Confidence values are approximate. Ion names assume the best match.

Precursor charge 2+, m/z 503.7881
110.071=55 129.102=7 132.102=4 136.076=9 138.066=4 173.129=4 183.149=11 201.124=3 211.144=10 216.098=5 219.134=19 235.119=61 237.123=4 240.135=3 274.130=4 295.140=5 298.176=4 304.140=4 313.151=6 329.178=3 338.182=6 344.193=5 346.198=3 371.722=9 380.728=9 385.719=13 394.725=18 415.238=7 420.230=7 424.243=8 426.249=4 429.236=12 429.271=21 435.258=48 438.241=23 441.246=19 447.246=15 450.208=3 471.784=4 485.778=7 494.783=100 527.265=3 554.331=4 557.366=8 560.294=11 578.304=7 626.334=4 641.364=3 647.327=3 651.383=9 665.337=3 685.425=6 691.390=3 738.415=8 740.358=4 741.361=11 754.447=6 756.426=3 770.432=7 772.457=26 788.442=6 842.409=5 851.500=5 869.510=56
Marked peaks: 494.783 precursor-H2O^2+ | 235.119 b2 | 869.510 y8 | 110.071 imm. H | 435.258 y8^2+ | 772.457 y7 | 438.241 b8^2+ | 429.271 y4 | 219.134 y2 | 441.246 internal-PSQK | 394.725 b7^2+ | 385.719 b7-H2O^2+ | 429.236 b8-H2O^2+ | 560.294 b5-H2O | 183.149 internal-PL-CO | 211.144 internal-PL | 651.383 internal-PSQKPL | 557.366 y5 | 578.304 b5 | 770.432 b7-H2O | 313.151 internal-PSQ | 338.182 b6^2+ | 754.447 y7-H2O | 788.442 b7 | 685.425 y6 | 344.193 internal-SQK | 851.500 y8-H2O | 295.140 internal-PSQ-H2O | 216.098 internal-SQ | 132.102 y1 | 304.140 b3-H2O | 298.176 internal-PLS | 426.249 y8-H2O^2+ | 329.178 b6-H2O^2+ | 450.208 b4 | 201.124 y2-H2O
Proposed peptide: HPSQKPLSI (99%)
Chemical formula: C45H75N13O13; Monoisotopic mass: 1005.5607 Da; Error: +0.9 ppm; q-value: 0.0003; From protein: Complement C3 (C3, P01024); Residues the ladder does not order: none

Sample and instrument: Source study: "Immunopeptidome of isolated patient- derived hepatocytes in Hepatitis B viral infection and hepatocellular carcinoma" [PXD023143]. The sample is from Homo sapiens. Sample conditions: extract: HLA-I bound peptides (immunoprecipitation). No protease was added before measurement. Instrument used: Orbitrap Fusion Lumos. Fragmentation used: HCD.